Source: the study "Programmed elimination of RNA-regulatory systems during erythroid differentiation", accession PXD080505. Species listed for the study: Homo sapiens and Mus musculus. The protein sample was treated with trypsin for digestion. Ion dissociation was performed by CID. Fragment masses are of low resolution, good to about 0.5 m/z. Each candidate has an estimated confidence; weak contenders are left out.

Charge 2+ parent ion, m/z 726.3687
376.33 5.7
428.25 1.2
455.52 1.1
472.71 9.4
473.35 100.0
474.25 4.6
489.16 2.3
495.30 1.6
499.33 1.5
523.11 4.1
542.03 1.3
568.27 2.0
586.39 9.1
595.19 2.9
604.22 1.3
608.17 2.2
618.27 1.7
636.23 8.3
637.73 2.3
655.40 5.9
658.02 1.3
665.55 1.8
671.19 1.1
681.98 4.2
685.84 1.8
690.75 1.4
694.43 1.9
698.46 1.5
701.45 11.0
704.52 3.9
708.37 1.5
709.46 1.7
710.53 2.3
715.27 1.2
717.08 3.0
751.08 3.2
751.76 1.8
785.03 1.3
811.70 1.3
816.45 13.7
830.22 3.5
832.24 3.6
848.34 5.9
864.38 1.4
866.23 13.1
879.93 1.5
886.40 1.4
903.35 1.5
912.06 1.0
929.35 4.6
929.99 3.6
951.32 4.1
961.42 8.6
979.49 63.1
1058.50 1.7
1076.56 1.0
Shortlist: {"FDMELDDLPK(tmt)": "confident, 99%"}
Precursor mass error: +0.8 ppm
Share of listed intensity explained: 75%
Bond coverage: 6 of 9
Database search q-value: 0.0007
Order not shown by the fragments: F1-E4
Interpreted peaks:
  376.33 y1
  473.35 y2
  586.39 y3
  701.45 y4
  816.45 y5
  929.35 y6
  523.11 b4
  636.23 b5
  751.08 b6
  866.23 b7
  979.49 b8
  848.34 b7-H2O
  961.42 b8-H2O
  608.17 a5
  951.32 a8
  474.25 y2 M+1